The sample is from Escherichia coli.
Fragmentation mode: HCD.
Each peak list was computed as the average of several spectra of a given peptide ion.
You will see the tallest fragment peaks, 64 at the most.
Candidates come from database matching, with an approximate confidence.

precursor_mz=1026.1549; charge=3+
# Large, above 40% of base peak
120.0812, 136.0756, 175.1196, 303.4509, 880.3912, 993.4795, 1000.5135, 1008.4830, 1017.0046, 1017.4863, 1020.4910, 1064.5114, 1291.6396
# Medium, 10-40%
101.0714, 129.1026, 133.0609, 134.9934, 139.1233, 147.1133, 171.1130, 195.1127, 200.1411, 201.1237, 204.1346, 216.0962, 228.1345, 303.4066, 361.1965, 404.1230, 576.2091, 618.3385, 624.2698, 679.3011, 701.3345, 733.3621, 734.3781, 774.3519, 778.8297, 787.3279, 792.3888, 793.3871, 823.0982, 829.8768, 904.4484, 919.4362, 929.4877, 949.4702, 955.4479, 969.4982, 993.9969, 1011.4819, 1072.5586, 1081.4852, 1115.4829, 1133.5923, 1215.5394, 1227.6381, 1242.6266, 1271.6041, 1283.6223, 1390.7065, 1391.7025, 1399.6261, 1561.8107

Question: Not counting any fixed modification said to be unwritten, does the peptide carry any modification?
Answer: Modified: yes (carbamidomethylation on C9 and oxidation on M21).

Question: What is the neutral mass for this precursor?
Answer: 3075.443 Da, calculated as (m/z − 1.00728) × 3.

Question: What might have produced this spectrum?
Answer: PTHDLDLYC[Carbamidomethyl]DQASGLVNIAIM[Oxidation]DGTVWR
Match probability: 0.99

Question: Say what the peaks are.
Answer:
101.07: imm. Q
136.08: imm. Y
171.11: a2
175.12: y1
216.10: int ASG
361.20: y2
404.12: int C[Carbamidomethyl]DQ
618.34: y5
679.30: b6
733.36: y6
734.38: y6 M+1
787.33: b14^2
792.39: b7
880.39: y7
929.49: y8-CH4SO
955.45: b8
993.48: y8
1000.51: y9-CH4SO
1020.49: p-NH3^3
1064.51: y9
1115.48: b9
1227.64: y11-CH4SO
1291.64: y11
1390.71: y12
1391.70: y12 M+1

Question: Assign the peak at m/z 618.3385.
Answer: m/z: 618.3385 | Ion: y5 | Description: the last 5 residues (GTVWR), charge 1+

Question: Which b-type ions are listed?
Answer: b6, b7, b8, b9 and b14.